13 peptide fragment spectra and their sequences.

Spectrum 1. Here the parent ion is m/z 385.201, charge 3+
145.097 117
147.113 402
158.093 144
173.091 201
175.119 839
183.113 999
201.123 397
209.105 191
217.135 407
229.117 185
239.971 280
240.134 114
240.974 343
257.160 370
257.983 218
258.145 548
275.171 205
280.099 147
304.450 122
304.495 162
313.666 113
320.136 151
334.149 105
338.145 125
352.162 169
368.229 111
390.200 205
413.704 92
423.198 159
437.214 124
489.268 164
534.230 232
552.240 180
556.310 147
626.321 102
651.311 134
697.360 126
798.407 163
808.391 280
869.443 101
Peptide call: EVVEAHVDQK (99%)
Theoretical neutral mass: 1152.5775 Da; Bond coverage: 8 of 9; Protein's organism: Homo sapiens; Precursor neutral mass: 1152.581 Da; Residues whose order the peaks leave open: E1-V2
Marked peaks: y2-NH3 at 258.145, y1 at 147.113, a2 at 201.123, y2-H2O at 257.160, y7-H2O at 808.391, y2 at 275.171, y3 at 390.200, b2 at 229.117, int. HVD at 352.162, y4 at 489.268, int. AHVD at 423.198, int. EAH-H2O at 320.136, y6 at 697.360, int. EAH at 338.145, int. VEAH at 437.214, y5++ at 313.666, y5 at 626.321, y7++ at 413.704

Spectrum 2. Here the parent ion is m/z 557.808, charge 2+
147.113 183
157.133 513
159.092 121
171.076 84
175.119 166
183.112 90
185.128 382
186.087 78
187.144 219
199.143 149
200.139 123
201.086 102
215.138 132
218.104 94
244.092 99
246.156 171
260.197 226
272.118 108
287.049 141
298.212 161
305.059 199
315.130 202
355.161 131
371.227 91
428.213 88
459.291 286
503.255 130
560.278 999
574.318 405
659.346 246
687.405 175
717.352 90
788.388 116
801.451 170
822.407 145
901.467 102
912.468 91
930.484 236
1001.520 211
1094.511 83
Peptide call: LAENIDAQLK (99%)
Theoretical neutral mass: 1113.6030 Da; Bond coverage: 8 of 9; Protein's organism: Homo sapiens; Precursor neutral mass: 1113.601 Da; Residues whose order the peaks leave open: A7-Q8
Marked peaks: a2 at 157.133, y5 at 574.318, b2 at 185.128, y4 at 459.291, y8 at 930.484, y2 at 260.197, y9 at 1001.520, int. AEN at 315.130, y1 at 147.113, y6 at 687.405, y7 at 801.451, int. AE at 201.086, int. EN at 244.092, y8-H2O at 912.468, y3-NH3 at 371.227, b4 at 428.213

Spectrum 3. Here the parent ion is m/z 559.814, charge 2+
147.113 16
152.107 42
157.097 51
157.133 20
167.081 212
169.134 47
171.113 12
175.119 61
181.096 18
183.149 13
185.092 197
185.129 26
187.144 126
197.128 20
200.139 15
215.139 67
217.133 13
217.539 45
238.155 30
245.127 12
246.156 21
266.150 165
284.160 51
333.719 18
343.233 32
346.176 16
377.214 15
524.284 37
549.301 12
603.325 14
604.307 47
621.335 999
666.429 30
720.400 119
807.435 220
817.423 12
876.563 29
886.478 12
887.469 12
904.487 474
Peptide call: LTPSVPFTTR (99%)
Theoretical neutral mass: 1117.6132 Da; Bond coverage: 7 of 9; Protein's organism: Homo sapiens; Precursor neutral mass: 1117.613 Da; Residues whose order the peaks leave open: L1-T2
Marked peaks: y5 at 621.335, y8 at 904.487, y7 at 807.435, int. PS-H2O at 167.081, int. PS at 185.092, int. PSV-H2O at 266.150, a2 at 187.144, y6 at 720.400, b2 at 215.139, y1 at 175.119, int. PS-CO at 157.097, int. PSV at 284.160, y5-NH3 at 604.307, y4 at 524.284, b2-H2O at 197.128, int. PFT at 346.176, y3 at 377.214, y5-H2O at 603.325, int. PF-CO at 217.133, y8-H2O at 886.478, int. PF at 245.127, y8-NH3 at 887.469

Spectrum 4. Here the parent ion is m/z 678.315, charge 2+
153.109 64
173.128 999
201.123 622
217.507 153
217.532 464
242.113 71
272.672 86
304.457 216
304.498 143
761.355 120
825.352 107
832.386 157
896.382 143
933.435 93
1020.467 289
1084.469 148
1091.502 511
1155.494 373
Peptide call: TVASTAM(ox)NSQSSR (90%)
Theoretical neutral mass: 1354.6147 Da; Bond coverage: 4 of 12; Precursor neutral mass: 1354.615 Da; Residues whose order the peaks leave open: T1-V2, S4-T5, M7-R13
Marked peaks: a2 at 173.128, b2 at 201.123, y11-CH4SO at 1091.502, y10-CH4SO at 1020.467, y8-CH4SO at 832.386, y10 at 1084.469, y8 at 896.382, y7-CH4SO at 761.355, y7 at 825.352, y9-CH4SO at 933.435

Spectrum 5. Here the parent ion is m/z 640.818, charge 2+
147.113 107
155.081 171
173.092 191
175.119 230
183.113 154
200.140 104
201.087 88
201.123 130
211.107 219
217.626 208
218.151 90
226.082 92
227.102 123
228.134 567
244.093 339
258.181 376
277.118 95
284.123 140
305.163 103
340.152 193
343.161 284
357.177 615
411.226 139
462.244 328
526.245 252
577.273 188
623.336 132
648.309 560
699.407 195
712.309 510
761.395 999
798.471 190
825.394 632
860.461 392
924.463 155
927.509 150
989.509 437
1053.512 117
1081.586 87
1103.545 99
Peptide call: INEVLADFM(ox)GR (99%)
Theoretical neutral mass: 1279.6231 Da; Bond coverage: 6 of 10; Protein's organism: Homo sapiens; Precursor neutral mass: 1279.621 Da; Residues whose order the peaks leave open: I1-N2, A6-D7, F8-G10
Marked peaks: y7-CH4SO at 761.395, y7 at 825.394, b3 at 357.177, b2 at 228.134, y6-CH4SO at 648.309, y6 at 712.309, y9-CH4SO at 989.509, y8-CH4SO at 860.461, y4-CH4SO at 462.244, int. NEV at 343.161, y4 at 526.245, y1 at 175.119, b2-NH3 at 211.107, b3-NH3 at 340.152, y5-CH4SO at 577.273, y8 at 924.463, b6-NH3 at 623.336, y9 at 1053.512, a2 at 200.140, y10-CH4SO at 1103.545

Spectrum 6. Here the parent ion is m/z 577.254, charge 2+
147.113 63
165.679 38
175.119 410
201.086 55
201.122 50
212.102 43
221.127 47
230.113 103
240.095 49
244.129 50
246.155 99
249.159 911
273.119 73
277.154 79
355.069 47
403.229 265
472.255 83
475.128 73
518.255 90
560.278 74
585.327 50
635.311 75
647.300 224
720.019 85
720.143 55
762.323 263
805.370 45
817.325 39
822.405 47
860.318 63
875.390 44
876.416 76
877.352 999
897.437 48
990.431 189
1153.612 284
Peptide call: YIDDEDLDR (99%)
Theoretical neutral mass: 1152.4935 Da; Bond coverage: 7 of 8; Protein's organism: Homo sapiens; Precursor neutral mass: 1152.493 Da; Residues whose order the peaks leave open: L7-D8
Marked peaks: y7 at 877.352, a2 at 249.159, y1 at 175.119, y3 at 403.229, y6 at 762.323, y5 at 647.300, y8 at 990.431, y4 at 518.255, b2 at 277.154, y2-NH3 at 273.119, int. DDED at 475.128, y7-NH3 at 860.318

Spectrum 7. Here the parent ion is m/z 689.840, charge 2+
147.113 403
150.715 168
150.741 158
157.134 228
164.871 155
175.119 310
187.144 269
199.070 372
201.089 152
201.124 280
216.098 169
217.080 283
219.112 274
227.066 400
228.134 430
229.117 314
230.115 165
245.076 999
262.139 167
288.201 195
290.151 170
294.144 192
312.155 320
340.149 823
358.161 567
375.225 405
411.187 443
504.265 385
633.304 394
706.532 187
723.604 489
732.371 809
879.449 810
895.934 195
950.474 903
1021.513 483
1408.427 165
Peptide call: EDLAAFVEELDK (99%)
Theoretical neutral mass: 1377.6664 Da; Bond coverage: 10 of 11; Protein's organism: Homo sapiens; Precursor neutral mass: 1377.665 Da; Residues whose order the peaks leave open: E1-D2
Marked peaks: b2 at 245.076, y8 at 950.474, b3-H2O at 340.149, y7 at 879.449, y6 at 732.371, b3 at 358.161, y9 at 1021.513, b4-H2O at 411.187, y3 at 375.225, y1 at 147.113, b2-H2O at 227.066, y5 at 633.304, y4 at 504.265, int. DL at 229.117, a2 at 217.080, int. DL-CO at 201.124, int. AF at 219.112, int. AAF at 290.151, y2 at 262.139

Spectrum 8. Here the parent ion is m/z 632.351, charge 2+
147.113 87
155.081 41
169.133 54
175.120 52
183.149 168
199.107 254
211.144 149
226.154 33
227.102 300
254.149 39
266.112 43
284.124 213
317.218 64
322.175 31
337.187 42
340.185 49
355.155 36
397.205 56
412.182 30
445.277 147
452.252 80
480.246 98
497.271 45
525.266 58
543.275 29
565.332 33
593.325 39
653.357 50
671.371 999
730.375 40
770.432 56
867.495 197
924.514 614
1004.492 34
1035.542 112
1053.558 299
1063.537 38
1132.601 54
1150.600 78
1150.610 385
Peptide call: LPEGPVPEGAGLK (99%)
Theoretical neutral mass: 1262.6871 Da; Bond coverage: 9 of 12; Protein's organism: Homo sapiens; Precursor neutral mass: 1262.687 Da; Residues whose order the peaks leave open: P7-E8, G9-A10, G11-L12
Marked peaks: y7 at 671.371, y10 at 924.514, y12 at 1150.610, int. PE at 227.102, y11 at 1053.558, int. PE-CO at 199.107, int. PEG at 284.124, y9 at 867.495, a2 at 183.149, b2 at 211.144, y5 at 445.277, y11-H2O at 1035.542, int. PEGPV at 480.246, y1 at 147.113, y3 at 317.218, int. PEGAGL at 525.266, y8 at 770.432, b4 at 397.205, y12-H2O at 1132.601, y7-H2O at 653.357, b3 at 340.185, int. PEG-H2O at 266.112, int. GP at 155.081, int. GPV at 254.149, b6 at 593.325, a6 at 565.332, b3-H2O at 322.175, int. PEGAG at 412.182

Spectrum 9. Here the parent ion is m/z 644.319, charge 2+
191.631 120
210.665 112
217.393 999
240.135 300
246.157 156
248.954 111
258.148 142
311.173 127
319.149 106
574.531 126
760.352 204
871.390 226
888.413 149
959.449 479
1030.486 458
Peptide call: ASVAAQQQEEAR (90%)
Theoretical neutral mass: 1286.6215 Da; Bond coverage: 5 of 11; Protein's organism: Homo sapiens; Precursor neutral mass: 1286.623 Da; Residues whose order the peaks leave open: A1-V3, Q7-E10, A11-R12
Marked peaks: y8 at 959.449, y9 at 1030.486, b3-H2O at 240.135, y7-NH3 at 871.390, y6 at 760.352, y2 at 246.157, y7 at 888.413, b3 at 258.148, b4-H2O at 311.173

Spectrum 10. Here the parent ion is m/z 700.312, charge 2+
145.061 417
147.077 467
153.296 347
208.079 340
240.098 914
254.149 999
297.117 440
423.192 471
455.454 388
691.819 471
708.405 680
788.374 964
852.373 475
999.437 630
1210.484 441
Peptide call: GSQQFSQDVM(ox)EK (90%)
Theoretical neutral mass: 1398.6085 Da; Bond coverage: 4 of 11; Protein's organism: Homo sapiens; Precursor neutral mass: 1398.609 Da; Residues whose order the peaks leave open: G1-S2, S6-V9, M10-K12
Marked peaks: y7-CH4SO at 788.374, y8 at 999.437, y7 at 852.373, y3 at 423.192, b2 at 145.061

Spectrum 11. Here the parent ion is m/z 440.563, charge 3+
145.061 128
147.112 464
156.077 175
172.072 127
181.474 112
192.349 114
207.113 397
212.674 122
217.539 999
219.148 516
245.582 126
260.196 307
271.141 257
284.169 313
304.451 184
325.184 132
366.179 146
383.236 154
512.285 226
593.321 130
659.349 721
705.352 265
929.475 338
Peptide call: GSFVNGVFEVHK (99%)
Theoretical neutral mass: 1318.6670 Da; Bond coverage: 7 of 11; Protein's organism: Homo sapiens; Precursor neutral mass: 1318.667 Da; Residues whose order the peaks leave open: G1-S2, F3-V4, N5-V7
Marked peaks: y5 at 659.349, y1 at 147.112, y8 at 929.475, y2 at 284.169, int. VNG at 271.141, y4 at 512.285, y3 at 383.236, int. EVH at 366.179, b2 at 145.061

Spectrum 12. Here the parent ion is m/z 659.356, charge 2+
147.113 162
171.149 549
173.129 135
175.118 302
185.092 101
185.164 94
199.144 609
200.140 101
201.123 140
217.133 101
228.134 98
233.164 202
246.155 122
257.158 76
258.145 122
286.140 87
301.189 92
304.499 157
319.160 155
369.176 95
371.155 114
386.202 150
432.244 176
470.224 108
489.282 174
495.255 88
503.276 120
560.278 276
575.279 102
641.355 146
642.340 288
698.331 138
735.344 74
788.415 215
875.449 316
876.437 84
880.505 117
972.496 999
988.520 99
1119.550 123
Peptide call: VVFPSGEVVEQK (99%)
Theoretical neutral mass: 1316.6976 Da; Bond coverage: 6 of 11; Protein's organism: Homo sapiens; Precursor neutral mass: 1316.697 Da; Residues whose order the peaks leave open: G6-V8, V9-Q11
Marked peaks: y9 at 972.496, b2 at 199.144, a2 at 171.149, y8 at 875.449, y10++ at 560.278, y7 at 788.415, y1 at 147.113, y3-H2O at 386.202, y10 at 1119.550, y2-NH3 at 258.145, y4 at 503.276, int. PSGE at 371.155, int. PSGEV at 470.224, int. PS at 185.092, int. GEV at 286.140, y2-H2O at 257.158

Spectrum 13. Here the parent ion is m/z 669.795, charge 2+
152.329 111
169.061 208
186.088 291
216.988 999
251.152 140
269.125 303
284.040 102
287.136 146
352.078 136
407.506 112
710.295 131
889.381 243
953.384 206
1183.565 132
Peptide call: GQTVNEDSM(ox)DVK (90%)
Theoretical neutral mass: 1337.5769 Da; Bond coverage: 4 of 11; Protein's organism: Homo sapiens; Precursor neutral mass: 1337.575 Da; Residues whose order the peaks leave open: G1-Q2, N5-E6, D7-K12
Marked peaks: b3-H2O at 269.125, b2 at 186.088, b2-NH3 at 169.061, y8 at 953.384, b3 at 287.136, y6 at 710.295

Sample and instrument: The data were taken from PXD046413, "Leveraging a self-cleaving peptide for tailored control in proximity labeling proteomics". Sample source (organism): Homo sapiens. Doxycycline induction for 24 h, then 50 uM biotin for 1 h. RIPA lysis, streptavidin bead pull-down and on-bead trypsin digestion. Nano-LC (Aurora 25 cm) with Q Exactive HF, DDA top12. The protein sample was treated with trypsin for digestion. The data come from Q Exactive HF. Multiply charged fragments may be listed at their singly charged m/z, since the data were charge-deconvoluted.